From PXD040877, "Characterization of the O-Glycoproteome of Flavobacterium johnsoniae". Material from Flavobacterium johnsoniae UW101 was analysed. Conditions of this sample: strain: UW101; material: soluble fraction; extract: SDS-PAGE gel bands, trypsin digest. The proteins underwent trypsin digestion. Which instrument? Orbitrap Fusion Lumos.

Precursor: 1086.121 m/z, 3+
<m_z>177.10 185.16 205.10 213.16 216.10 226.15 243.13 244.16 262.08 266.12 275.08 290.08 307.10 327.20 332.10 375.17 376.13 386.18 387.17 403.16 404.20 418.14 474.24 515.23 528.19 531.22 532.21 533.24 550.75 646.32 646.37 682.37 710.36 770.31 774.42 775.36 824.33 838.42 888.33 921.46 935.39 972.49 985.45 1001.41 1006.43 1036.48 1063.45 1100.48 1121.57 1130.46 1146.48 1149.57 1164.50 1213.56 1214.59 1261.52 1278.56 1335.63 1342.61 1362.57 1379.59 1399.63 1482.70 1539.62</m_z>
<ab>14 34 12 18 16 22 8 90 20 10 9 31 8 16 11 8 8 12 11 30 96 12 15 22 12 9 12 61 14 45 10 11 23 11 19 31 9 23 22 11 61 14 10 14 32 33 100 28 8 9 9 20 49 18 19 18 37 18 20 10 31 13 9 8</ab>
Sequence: VLNM[+15.9949]VHQM[+15.9949]DLEGFGNC[+57.0215]TNTGAC[+57.0215]EIEC[+57.0215]PK (confident, 99%)
Formula: C132H210N38O48S5
Calculated mass: 3255.3763 Da
Bond coverage: 21 of 27
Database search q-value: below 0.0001
From protein: Succinate dehydrogenase/fumarate reductase iron-sulfur subunit (Fjoh_0675, A5FM51)
Protein positions: 200-227
Observed mass: 3255.341 Da
Assigned peaks:
mz,ion
177.10,internal-GF-CO
185.16,a2
205.10,internal-GF
213.16,b2
216.10,internal-TN
226.15,y2-H2O
243.13,internal-LE
244.16,y2
262.08,internal-NM[+15.9949]
266.12,internal-HQ
275.08,internal-NC[+57.0215]
290.08,internal-C[+57.0215]E
327.20,b3
332.10,internal-GNC[+57.0215]
375.17,internal-LNM[+15.9949]
376.13,internal-NC[+57.0215]T
386.18,y3-H2O
387.17,y3-NH3
403.16,internal-C[+57.0215]EI
404.20,y3
418.14,internal-GAC[+57.0215]E
474.24,b4
515.23,y4-H2O
528.19,internal-HQM[+15.9949]D
532.21,internal-C[+57.0215]EIE
533.24,y4
550.75,b9++
646.32,y5
646.37,b6-CH4SO
682.37,a6
710.36,b6
770.31,y13++
774.42,b7-CH4SO
775.36,y6
838.42,b7
921.46,b8-CH4SO
935.39,y7
985.45,b8
1006.43,y8
1036.48,b9-CH4SO
1063.45,y9
1100.48,b9
1146.48,y10-H2O
1149.57,b10-CH4SO
1164.50,y10
1213.56,b10
1261.52,y11-NH3
1335.63,b12-CH4SO
1342.61,b11
1362.57,b24++
1379.59,y12
1399.63,b12
1482.70,b13-CH4SO
1539.62,y13